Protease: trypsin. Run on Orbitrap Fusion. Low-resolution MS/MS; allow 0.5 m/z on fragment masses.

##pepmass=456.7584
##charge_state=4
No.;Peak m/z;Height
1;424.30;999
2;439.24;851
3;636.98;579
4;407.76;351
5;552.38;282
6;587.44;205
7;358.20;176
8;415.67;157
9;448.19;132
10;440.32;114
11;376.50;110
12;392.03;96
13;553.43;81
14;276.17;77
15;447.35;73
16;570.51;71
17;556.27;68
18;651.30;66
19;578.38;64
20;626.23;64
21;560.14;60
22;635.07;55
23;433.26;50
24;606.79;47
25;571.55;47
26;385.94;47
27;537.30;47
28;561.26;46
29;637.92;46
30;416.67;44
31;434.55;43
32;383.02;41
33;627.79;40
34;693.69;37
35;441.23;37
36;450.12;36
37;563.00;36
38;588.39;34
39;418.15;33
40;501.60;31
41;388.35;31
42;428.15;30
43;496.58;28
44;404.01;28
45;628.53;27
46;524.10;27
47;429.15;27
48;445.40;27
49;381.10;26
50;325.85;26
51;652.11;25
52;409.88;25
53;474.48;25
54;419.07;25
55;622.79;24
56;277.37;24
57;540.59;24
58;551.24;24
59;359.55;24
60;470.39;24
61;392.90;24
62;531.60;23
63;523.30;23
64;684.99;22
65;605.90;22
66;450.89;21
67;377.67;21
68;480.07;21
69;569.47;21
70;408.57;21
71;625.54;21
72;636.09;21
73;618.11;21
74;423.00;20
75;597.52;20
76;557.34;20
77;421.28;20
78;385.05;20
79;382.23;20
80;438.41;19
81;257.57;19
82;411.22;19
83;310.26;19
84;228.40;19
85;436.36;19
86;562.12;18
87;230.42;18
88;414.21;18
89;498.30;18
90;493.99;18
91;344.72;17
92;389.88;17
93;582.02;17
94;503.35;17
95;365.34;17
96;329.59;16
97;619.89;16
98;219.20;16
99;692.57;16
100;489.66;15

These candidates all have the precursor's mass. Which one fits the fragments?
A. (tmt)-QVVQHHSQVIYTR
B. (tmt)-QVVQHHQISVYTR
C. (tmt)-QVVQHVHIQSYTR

Option: A; peptide: (tmt)-QVVQHHSQVIYTR. Matches (b and y ions) = 20 for A, 14 for B and 11 for C.

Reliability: very strong, 99%
Assigned peaks:
- 439.24: y3
- 636.98: b9^2
- 552.38: y4
- 587.44: b8^2
- 358.20: b1
- 440.32: y3 M+1
- 392.03: b8^3
- 553.43: y4 M+1
- 276.17: y2
- 556.27: b3
- 557.34: b3 M+1